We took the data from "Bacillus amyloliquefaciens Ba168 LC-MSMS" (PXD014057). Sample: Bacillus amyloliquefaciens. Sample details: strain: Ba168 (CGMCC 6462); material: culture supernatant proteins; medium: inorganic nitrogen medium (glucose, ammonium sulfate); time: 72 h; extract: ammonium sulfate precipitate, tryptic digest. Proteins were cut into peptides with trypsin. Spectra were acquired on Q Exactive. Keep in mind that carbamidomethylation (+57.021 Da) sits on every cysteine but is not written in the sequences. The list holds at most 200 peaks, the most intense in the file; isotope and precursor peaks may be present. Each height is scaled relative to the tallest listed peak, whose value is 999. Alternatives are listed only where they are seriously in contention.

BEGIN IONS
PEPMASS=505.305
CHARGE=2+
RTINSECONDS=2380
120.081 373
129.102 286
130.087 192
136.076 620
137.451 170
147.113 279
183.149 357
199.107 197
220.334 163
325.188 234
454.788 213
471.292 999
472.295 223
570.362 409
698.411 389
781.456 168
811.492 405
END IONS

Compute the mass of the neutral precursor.
From (m/z − 1.00728) × 2 we get 1008.595 Da.

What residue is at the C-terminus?
Lysine, written K.

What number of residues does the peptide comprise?
Its length is 10 residues.

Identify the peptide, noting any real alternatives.
TPLQVPAGVK, very high, 99%

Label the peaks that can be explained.
129.10  y1-H2O+
130.09  y1-NH3+
147.11  y1+
199.11  b2+
325.19  internal QVP
454.79  y9++
471.29  y5+
472.30  y5+ M+1
570.36  y6+
698.41  y7+
811.49  y8+

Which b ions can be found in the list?
b2.

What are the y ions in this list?
y1, y5, y6, y7, y8 and y9.

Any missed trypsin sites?
None were missed.

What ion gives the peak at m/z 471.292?
mz=471.292; ion=y5+; description=the last 5 residues (PAGVK), charge 1+